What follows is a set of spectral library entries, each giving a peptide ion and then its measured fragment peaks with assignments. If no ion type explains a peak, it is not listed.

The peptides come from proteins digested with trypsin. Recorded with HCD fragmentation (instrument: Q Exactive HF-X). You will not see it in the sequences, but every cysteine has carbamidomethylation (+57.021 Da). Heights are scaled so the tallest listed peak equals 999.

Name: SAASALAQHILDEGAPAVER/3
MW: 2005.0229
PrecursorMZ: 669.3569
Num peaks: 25
110.073 333 immonium H
131.083 747 a2
157.136 219 int. AL-CO
159.079 999 b2
175.122 210 y1
185.131 152 int. AL
212.106 219 b3-H2O
230.117 402 b3
251.154 136 int. HI
286.168 364 y5^2
299.140 210 b4-H2O
370.177 149 b5-H2O
571.328 861 y5
653.854 167 y12^2
699.389 362 y7
709.369 195 b15-H2O^2
753.398 144 y14^2
809.945 223 y15^2
828.431 249 y8
845.469 178 y16^2
888.981 247 y17^2
924.498 265 y18^2
943.460 375 y9
1056.547 460 y10
1169.635 172 y11
Confidence in the match: secure

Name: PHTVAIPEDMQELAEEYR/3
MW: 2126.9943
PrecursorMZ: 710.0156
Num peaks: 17
104.055 344 immonium M
110.073 221 immonium H
175.122 251 y1
235.123 242 b2
338.186 313 y2
467.230 228 y3
506.281 548 b5
596.273 407 y4
601.353 365 b6-H2O
619.365 999 b6
667.313 843 y5
755.336 204 y12^2
780.401 651 y6
909.444 523 y7
942.468 198 b9-H2O
960.490 248 b9
1037.503 258 y8
Confidence in the match: secure